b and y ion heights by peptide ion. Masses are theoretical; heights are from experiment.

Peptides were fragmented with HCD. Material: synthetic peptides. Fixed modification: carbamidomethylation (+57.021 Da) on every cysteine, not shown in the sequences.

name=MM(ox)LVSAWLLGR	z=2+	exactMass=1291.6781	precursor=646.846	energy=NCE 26
- 175.119,3 (y1)
- 232.140,17 (y2)
- 279.083,66 (b2)
- 345.224,14 (y3)
- 392.167,64 (b3)
- 458.309,12 (y4)
- 491.236,30 (b4)
- 578.268,3 (b5)
- 581.326,9 (y10^2)
- 644.388,21 (y5)
- 649.305,4 (b6)
- 715.425,19 (y6)
- 802.457,100 (y7)
- 835.384,3 (b7)
- 901.525,60 (y8)
- 948.468,3 (b8)
- 1014.609,80 (y9)
- 1061.552,3 (b9)
- 1161.645,3 (y10)

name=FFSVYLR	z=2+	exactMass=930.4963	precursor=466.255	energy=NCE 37
- 175.119,27 (y1)
- 288.203,5 (y2)
- 295.144,7 (b2)
- 451.266,16 (y3)
- 550.335,12 (y4)
- 637.367,100 (y5)
- 784.435,23 (y6)

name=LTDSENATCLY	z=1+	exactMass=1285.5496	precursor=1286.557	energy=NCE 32
- 215.139,44 (b2)
- 330.166,40 (b3)
- 417.198,31 (b4)
- 455.196,28 (y3)
- 546.241,33 (b5)
- 660.284,55 (b6)
- 731.321,100 (b7)
- 832.368,35 (b8)

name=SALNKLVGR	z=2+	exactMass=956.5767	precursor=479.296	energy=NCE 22
- 159.076,18 (b2)
- 175.119,5 (y1)
- 232.140,24 (y2)
- 272.160,19 (b3)
- 331.209,26 (y3)
- 343.719,24 (y6^2)
- 386.203,13 (b4)
- 400.261,100 (y7^2)
- 435.780,21 (y8^2)
- 444.293,56 (y4)
- 514.298,10 (b5)
- 572.388,32 (y5)
- 627.382,12 (b6)
- 686.431,47 (y6)
- 726.451,11 (b7)
- 799.515,19 (y7)

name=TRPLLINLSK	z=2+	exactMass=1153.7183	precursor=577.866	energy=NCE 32
- 147.113,74 (y1)
- 234.145,67 (y2)
- 258.156,29 (b2)
- 347.229,19 (y3)
- 347.734,6 (b6^2)
- 404.756,28 (b7^2)
- 449.292,8 (y8^2)
- 461.272,13 (y4)
- 468.293,6 (b4)
- 574.356,13 (y5)
- 581.377,43 (b5)
- 687.440,7 (y6)
- 694.461,41 (b6)
- 808.504,100 (b7)
- 897.577,45 (y8)
- 921.588,54 (b8)
- 1008.620,43 (b9)

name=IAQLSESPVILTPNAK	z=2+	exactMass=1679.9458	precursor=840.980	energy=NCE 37
- 147.113,3 (y1)
- 185.128,18 (b2)
- 218.150,9 (y2)
- 313.187,48 (b3)
- 332.193,8 (y3)
- 426.271,3 (b4)
- 429.246,100 (y4)
- 476.795,1 (y9^2)
- 520.311,1 (y10^2)
- 530.293,32 (y5)
- 642.346,1 (b6)
- 643.377,15 (y6)
- 729.378,1 (b7)
- 756.461,9 (y7)
- 826.430,1 (b8)
- 855.530,2 (y8)
- 925.499,1 (b9)
- 952.583,13 (y9)
- 1039.615,8 (y10)
- 1151.667,1 (b11)
- 1168.657,3 (y11)
- 1255.689,7 (y12)
- 1368.773,3 (y13)

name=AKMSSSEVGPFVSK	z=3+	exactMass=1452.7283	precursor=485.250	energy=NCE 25
- 147.113,5 (y1)
- 200.139,7 (b2)
- 234.145,10 (y2)
- 289.171,28 (y5^2)
- 317.682,24 (y6^2)
- 333.213,7 (y3)
- 361.163,7 (b7^2)
- 367.216,9 (y7^2)
- 410.697,2 (b8^2)
- 480.282,11 (y4)
- 505.244,4 (b5)
- 577.334,42 (y5)
- 592.276,7 (b6)
- 634.356,100 (y6)
- 691.853,1 (y13^2)
- 721.319,62 (b7)
- 733.424,37 (y7)
- 820.387,7 (b8)
- 862.467,2 (y8)
- 877.408,3 (b9)

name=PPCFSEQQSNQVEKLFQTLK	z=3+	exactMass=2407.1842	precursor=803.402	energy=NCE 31
- 147.113,100 (y1)
- 195.113,18 (b2)
- 260.197,57 (y2)
- 355.143,13 (b3)
- 361.245,37 (y3)
- 439.279,24 (y7^2)
- 489.303,24 (y4)
- 502.212,28 (b4)
- 589.244,19 (b5)
- 636.372,61 (y5)
- 718.286,52 (b6)
- 749.456,53 (y6)
- 781.930,32 (y13^2)
- 846.345,75 (b7)
- 877.551,44 (y7)
- 886.917,33 (b15^2)
- 974.404,51 (b8)
- 1006.593,80 (y8)
- 1027.531,33 (y17^2)
- 1105.662,72 (y9)
- 1303.537,25 (b11)

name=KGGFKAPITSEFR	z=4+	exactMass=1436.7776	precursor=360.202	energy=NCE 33
- 175.119,100 (y1)
- 186.124,4 (b2)
- 226.119,6 (y3^2)
- 259.658,2 (b5^2)
- 269.635,4 (y4^2)
- 295.176,13 (b6^2)
- 322.187,88 (y2)
- 343.703,38 (b7^2)
- 390.214,21 (b4)
- 400.245,12 (b8^2)
- 451.230,34 (y3)
- 518.309,14 (b5)
- 538.262,55 (y4)
- 589.346,9 (b6)
- 639.310,14 (y5)
- 655.349,3 (y12^2)